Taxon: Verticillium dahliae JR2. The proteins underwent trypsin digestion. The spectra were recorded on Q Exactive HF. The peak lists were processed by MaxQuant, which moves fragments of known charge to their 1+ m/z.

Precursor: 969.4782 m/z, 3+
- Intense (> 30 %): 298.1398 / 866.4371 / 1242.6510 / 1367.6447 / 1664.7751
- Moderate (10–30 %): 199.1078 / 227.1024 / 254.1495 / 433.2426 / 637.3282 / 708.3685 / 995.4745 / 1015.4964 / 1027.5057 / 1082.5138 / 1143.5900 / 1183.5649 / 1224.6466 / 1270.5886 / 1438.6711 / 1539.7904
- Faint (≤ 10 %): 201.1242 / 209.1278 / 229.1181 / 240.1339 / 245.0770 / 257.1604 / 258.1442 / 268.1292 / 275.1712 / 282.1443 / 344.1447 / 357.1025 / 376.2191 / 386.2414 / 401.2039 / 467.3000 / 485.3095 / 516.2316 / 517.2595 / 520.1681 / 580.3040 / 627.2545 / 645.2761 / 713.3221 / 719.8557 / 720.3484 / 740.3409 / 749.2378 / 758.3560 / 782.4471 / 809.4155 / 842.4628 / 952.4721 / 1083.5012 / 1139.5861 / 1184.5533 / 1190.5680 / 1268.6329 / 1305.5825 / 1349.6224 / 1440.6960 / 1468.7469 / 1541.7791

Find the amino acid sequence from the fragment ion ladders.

The precursor appears at m/z 969.4782 with charge 3+; its neutral mass is 2905.413 Da.

From the C-terminus, the y series, with water plus one proton (19.018) as its origin:
y2 275.1712: +256.1534 = a gap that may be K + Q (this step gives no order)
y3 376.2191: +101.0479 = T
y4 433.2426: +57.0235 = G
y5 580.3040: +147.0614 = F
y6 637.3282: +57.0242 = G
y7 708.3685: +71.0403 = A
y8 809.4155: +101.0470 = T
y9 866.4371: +57.0216 = G
y10 995.4745: +129.0374 = E
y11 1082.5138: +87.0393 = S
y12 1183.5649: +101.0511 = T
y13 1270.5886: +87.0237 = S
y14 1367.6447: +97.0561 = P
y15 1438.6711: +71.0264 = A
y17 1664.7751: +226.1040 = a gap that may be E + P (this step gives no order)
Going from the last y ion to the whole peptide (MH+): 1241.64 = a gap that this step does not resolve

b ladder from the N-terminus, baseline proton = 1.007:
b? 401.2039: +400.1966 = a gap that this step does not resolve
b? 516.2316: +115.0277 = D
b? 645.2761: +129.0445 = E
b? 758.3560: +113.0799 = L/I
b? 1015.4964: +257.1404 = a gap that may be E + K, or R + T (this step gives no order)
b? 1143.5900: +128.0936 = K
b? 1242.6510: +99.0610 = V
b? 1468.7469: +226.0959 = a gap that may be E + P (this step gives no order)
b? 1539.7904: +71.0435 = A

Sequence with mass gaps: {400.1966}DEL{257.1404}KV{226.0959}APSTSEGTAGFGT{256.1534}. Any L could be I.

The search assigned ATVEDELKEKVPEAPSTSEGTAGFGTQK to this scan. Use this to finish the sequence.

ATVE accounts for the 400.1966 gap (calc. 400.196).
KE accounts for the 257.1404 gap (calc. 257.138).
PE accounts for the 226.0959 gap (calc. 226.095).
QK accounts for the 256.1534 gap (calc. 256.154).
Its calculated mass is 2905.419 Da, and the precursor gives 2905.413.

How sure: very strong
Marked peaks: 275.1712 is y2; 376.2191 is y3; 433.2426 is y4; 580.3040 is y5; 637.3282 is y6; 708.3685 is y7; 809.4155 is y8; 866.4371 is y9; 995.4745 is y10; 1082.5138 is y11; 1183.5649 is y12; 1270.5886 is y13; 1367.6447 is y14; 1438.6711 is y15; 1664.7751 is y17; 401.2039 is b4; 516.2316 is b5; 645.2761 is b6; 758.3560 is b7; 1015.4964 is b9; 1143.5900 is b10; 1242.6510 is b11; 1468.7469 is b13; 1539.7904 is b14; 257.1604 is y2-H2O; 258.1442 is y2-NH3; 282.1443 is y5-NH3²⁺; 1349.6224 is y14-H2O; 254.1495 is b3-H2O; 627.2545 is b6-H2O; 740.3409 is b7-H2O; 1224.6466 is b11-H2O; 199.1078 is int. PE-CO; 201.1242 is int. TV; 227.1024 is int. PE; 229.1181 is int. VE; 245.0770 is int. ED; 298.1398 is int. PEA; 344.1447 is int. VED; 386.2414 is int. KEK; 485.3095 is int. KEKV